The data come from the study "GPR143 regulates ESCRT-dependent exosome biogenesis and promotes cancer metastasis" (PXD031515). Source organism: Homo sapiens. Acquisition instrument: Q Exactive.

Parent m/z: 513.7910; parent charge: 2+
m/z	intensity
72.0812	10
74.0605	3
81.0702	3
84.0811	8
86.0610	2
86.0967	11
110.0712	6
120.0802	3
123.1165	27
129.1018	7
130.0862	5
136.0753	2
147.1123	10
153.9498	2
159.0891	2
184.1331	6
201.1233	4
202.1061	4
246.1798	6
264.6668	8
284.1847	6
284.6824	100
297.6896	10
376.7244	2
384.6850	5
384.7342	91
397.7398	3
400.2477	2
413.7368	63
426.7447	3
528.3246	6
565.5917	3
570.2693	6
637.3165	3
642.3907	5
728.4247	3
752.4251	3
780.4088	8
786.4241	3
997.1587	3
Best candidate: unassigned
Measured neutral mass: 1025.567 Da